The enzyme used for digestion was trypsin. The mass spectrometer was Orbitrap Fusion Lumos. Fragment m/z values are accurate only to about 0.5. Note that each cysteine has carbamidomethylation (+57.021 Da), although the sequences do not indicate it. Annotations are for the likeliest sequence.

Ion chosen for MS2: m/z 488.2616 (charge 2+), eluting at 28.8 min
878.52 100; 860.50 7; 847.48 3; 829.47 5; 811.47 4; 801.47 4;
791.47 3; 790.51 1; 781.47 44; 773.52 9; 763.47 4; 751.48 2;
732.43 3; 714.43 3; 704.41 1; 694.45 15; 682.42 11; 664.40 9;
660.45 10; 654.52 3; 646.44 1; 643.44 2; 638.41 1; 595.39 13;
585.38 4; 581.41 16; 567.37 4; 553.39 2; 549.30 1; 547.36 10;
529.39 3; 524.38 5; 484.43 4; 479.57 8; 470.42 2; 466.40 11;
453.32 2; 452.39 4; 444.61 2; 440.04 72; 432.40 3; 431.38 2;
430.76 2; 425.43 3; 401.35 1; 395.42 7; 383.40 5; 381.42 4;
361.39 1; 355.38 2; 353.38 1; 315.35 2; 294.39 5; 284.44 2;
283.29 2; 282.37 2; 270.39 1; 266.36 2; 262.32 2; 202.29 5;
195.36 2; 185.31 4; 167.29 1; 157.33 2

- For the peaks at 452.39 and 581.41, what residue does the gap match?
  That is a gap of 129.02, so it matches glutamate (E) (residue mass 129.04).

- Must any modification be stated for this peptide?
  No, there is none to report.

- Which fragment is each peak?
  294.39 -> y2 +FK, 395.42 -> y3 +T, 524.38 -> y4 +E, 595.39 -> y5 +A, 694.45 -> y6 +V, 781.47 -> y7 +S, 878.52 -> y8 +P, 440.04 -> y8^2, 381.42 -> b4, 452.39 -> b5 +A, 581.41 -> b6 +E, 682.42 -> b7 +T, 829.47 -> b8 +F, 763.47 -> y7-H2O, 860.50 -> y8-H2O, 664.40 -> b7-H2O, 811.47 -> b8-H2O, 801.47 -> a8, 479.57 -> precursor-H2O^2, 453.32 -> b5 M+1

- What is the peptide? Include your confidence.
  1. PPSVAETFK | 99%

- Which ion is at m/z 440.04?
  m/z 440.04 is y8^2: the last 8 residues (PSVAETFK), charge 2+.

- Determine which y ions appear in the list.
  y2, y3, y4, y5, y6, y7 and y8.

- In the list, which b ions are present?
  b4, b5, b6, b7 and b8.